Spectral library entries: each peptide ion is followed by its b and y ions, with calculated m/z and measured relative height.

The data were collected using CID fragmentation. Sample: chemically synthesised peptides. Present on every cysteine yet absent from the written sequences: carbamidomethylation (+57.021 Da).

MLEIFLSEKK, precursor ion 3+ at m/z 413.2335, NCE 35
(147.113, 3)[y1] (245.132, 11)[b2] (246.145, 4)[y4++]
(275.208, 4)[y2] (302.687, 4)[y5++] (374.174, 5)[b3]
(376.221, 10)[y6++] (404.250, 34)[y3] (432.763, 7)[y7++]
(487.258, 4)[b4] (491.282, 10)[y4] (497.284, 78)[y8++]
(546.294, 3)[b9++] (553.826, 100)[y9++] (604.366, 3)[y5]
(634.327, 4)[b5] (751.435, 3)[y6]

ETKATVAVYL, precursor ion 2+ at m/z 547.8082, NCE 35
(295.165, 100)[y2] (359.193, 2)[b3] (394.234, 8)[y3]
(400.729, 9)[b8++] (430.230, 3)[b4] (432.763, 6)[y8++]
(465.271, 14)[y4] (482.261, 66)[b9++] (531.277, 10)[b5]
(564.339, 2)[y5] (630.346, 7)[b6] (665.387, 3)[y6]
(701.383, 8)[b7] (736.424, 3)[y7] (800.451, 96)[b8]
(864.519, 7)[y8] (963.515, 10)[b9]

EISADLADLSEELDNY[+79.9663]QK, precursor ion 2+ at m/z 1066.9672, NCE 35
(330.166, 2)[b3] (401.203, 3)[b4] (516.230, 5)[b5]
(518.201, 16)[y3] (603.240, 2)[y9++] (629.314, 7)[b6]
(632.244, 27)[y4] (659.782, 2)[y10++] (700.351, 13)[b7]
(717.295, 2)[y11++] (747.271, 48)[y5] (752.814, 2)[y12++]
(809.356, 3)[y13++] (815.378, 22)[b8] (860.355, 39)[y6]
(866.869, 8)[y14++] (902.388, 17)[y15++] (928.462, 32)[b9]
(945.904, 21)[y16++] (989.398, 24)[y7] (1002.446, 5)[y17++]
(1015.494, 17)[b10] (1118.440, 21)[y8] (1144.537, 8)[b11]
(1205.472, 100)[y9] (1273.579, 12)[b12] (1318.556, 26)[y10]
(1386.663, 10)[b13] (1433.583, 61)[y11] (1501.690, 12)[b14]
(1504.620, 35)[y12] (1615.733, 8)[b15] (1617.704, 15)[y13]
(1732.731, 6)[y14] (1803.768, 2)[y15] (1858.763, 4)[b16]
(1890.800, 2)[y16] (1986.822, 4)[b17]

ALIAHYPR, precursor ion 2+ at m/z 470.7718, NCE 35
(175.119, 2)[y1] (185.128, 19)[b2] (253.658, 2)[b5++]
(272.172, 16)[y2] (286.651, 28)[y4++] (298.213, 20)[b3]
(322.169, 29)[y5++] (369.250, 10)[b4] (378.711, 100)[y6++]
(383.716, 1)[b7++] (435.235, 54)[y3] (506.309, 15)[b5]
(572.294, 56)[y4] (643.331, 63)[y5] (669.372, 10)[b6]
(756.415, 28)[y6]

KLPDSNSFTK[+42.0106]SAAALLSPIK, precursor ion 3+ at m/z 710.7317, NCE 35
(260.197, 1)[y2] (357.250, 14)[y3] (442.284, 1)[y9++]
(444.282, 55)[y4] (445.224, 13)[b8++] (557.366, 12)[y5]
(580.801, 3)[b10++] (621.377, 1)[y12++] (624.317, 3)[b11++]
(655.341, 1)[b6] (659.836, 10)[b12++] (670.450, 7)[y6]
(694.911, 2)[y13++] (695.354, 11)[b13++] (730.873, 3)[b14++]
(741.487, 8)[y7] (742.373, 3)[b7] (787.415, 21)[b15++]
(795.448, 1)[y15++] (812.524, 12)[y8] (843.957, 100)[b16++]
(883.561, 3)[y9] (887.473, 38)[b17++] (889.441, 2)[b8]
(935.999, 2)[b18++] (945.004, 3)[y18++] (970.593, 4)[y10]
(992.541, 14)[b19++] (1001.546, 1)[y19++] (1160.595, 1)[b10]

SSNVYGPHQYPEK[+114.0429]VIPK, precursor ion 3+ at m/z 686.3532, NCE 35
(244.166, 2)[y2] (289.114, 3)[b3] (388.183, 6)[b4]
(462.779, 4)[y7++] (544.311, 1)[y8++] (551.246, 3)[b5]
(567.254, 1)[b10++] (608.267, 1)[b6] (676.870, 7)[y10++]
(725.396, 7)[y11++] (753.907, 32)[y12++] (835.438, 100)[y13++]
(842.379, 1)[b8] (884.973, 9)[y14++] (907.447, 2)[b15++]
(924.551, 4)[y7] (941.994, 11)[y15++] (1133.501, 1)[b10]

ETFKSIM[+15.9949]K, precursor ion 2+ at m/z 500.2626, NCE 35
(147.113, 17)[y1] (231.098, 33)[b2] (294.148, 28)[y2]
(353.692, 17)[b6++] (378.166, 6)[b3] (385.217, 100)[y6++]
(407.232, 22)[y3] (427.210, 6)[b7++] (435.741, 94)[y7++]
(494.264, 89)[y4] (593.293, 11)[b5] (622.359, 50)[y5]
(706.377, 17)[b6] (769.428, 89)[y6] (853.412, 50)[b7]

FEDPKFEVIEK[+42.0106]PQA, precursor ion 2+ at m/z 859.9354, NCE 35
(315.166, 64)[y3] (392.145, 4)[b3] (413.737, 3)[y7++]
(485.272, 30)[y4] (614.314, 13)[y5] (615.840, 1)[y10++]
(617.293, 4)[b5] (617.803, 2)[b10++] (664.366, 95)[y11++]
(702.856, 8)[b11++] (721.880, 10)[y12++] (727.398, 20)[y6]
(751.382, 5)[b12++] (764.361, 4)[b6] (786.401, 5)[y13++]
(815.412, 28)[b13++] (826.467, 9)[y7] (893.404, 9)[b7]
(955.509, 3)[y8] (992.472, 27)[b8] (1102.578, 4)[y9]
(1105.556, 42)[b9] (1234.599, 30)[b10] (1327.726, 7)[y11]
(1404.705, 100)[b11] (1442.753, 3)[y12]

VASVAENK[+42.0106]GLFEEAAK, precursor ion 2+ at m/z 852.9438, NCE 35
(258.145, 1)[b3] (289.187, 6)[y3] (357.213, 3)[b4]
(418.230, 15)[y4] (428.250, 4)[b5] (547.272, 28)[y5]
(557.293, 5)[b6] (574.801, 2)[y10++] (639.322, 2)[y11++]
(671.336, 6)[b7] (674.841, 12)[y12++] (694.341, 51)[y6]
(708.854, 2)[b13++] (724.375, 17)[y13++] (744.372, 2)[b14++]
(767.891, 28)[y14++] (779.891, 1)[b15++] (803.410, 4)[y15++]
(807.425, 16)[y7] (841.441, 20)[b8] (864.446, 100)[y8]
(898.463, 3)[b9] (1011.547, 13)[b10] (1034.552, 30)[y9]
(1148.595, 48)[y10] (1158.615, 11)[b11] (1277.637, 47)[y11]
(1287.658, 10)[b12] (1348.674, 52)[y12] (1416.701, 7)[b13]
(1447.743, 2)[y13] (1487.738, 6)[b14] (1534.775, 2)[y14]
(1558.775, 7)[b15]

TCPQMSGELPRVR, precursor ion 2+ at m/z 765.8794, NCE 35
(262.086, 6)[b2] (274.187, 4)[y2] (359.138, 1)[b3]
(385.238, 2)[y6++] (413.748, 6)[y7++] (457.264, 3)[y8++]
(487.197, 8)[b4] (522.785, 3)[y9++] (527.341, 23)[y4]
(586.814, 5)[y10++] (618.237, 15)[b5] (629.289, 4)[b11++]
(635.340, 100)[y11++] (640.425, 31)[y5] (678.824, 7)[b12++]
(705.269, 4)[b6] (715.356, 20)[y12++] (826.489, 10)[y7]
(891.333, 8)[b8] (913.521, 13)[y8] (1004.418, 5)[b9]
(1044.562, 8)[y9] (1101.470, 3)[b10] (1172.620, 2)[y10]
(1257.571, 5)[b11] (1269.673, 13)[y11] (1356.640, 16)[b12]

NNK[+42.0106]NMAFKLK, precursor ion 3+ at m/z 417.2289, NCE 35
(147.113, 4)[y1] (194.650, 3)[y3++] (229.093, 11)[b2]
(257.124, 2)[b4++] (260.197, 5)[y2] (268.184, 4)[y4++]
(303.702, 12)[y5++] (322.645, 4)[b5++] (358.163, 5)[b6++]
(369.223, 7)[y6++] (388.292, 7)[y3] (399.199, 12)[b3]
(426.244, 15)[y7++] (495.745, 4)[b8++] (511.297, 100)[y8++]
(513.242, 15)[b4] (535.360, 47)[y4] (552.287, 2)[b9++]
(568.318, 58)[y9++] (606.397, 13)[y5] (644.282, 23)[b5]
(715.319, 2)[b6] (862.388, 1)[b7]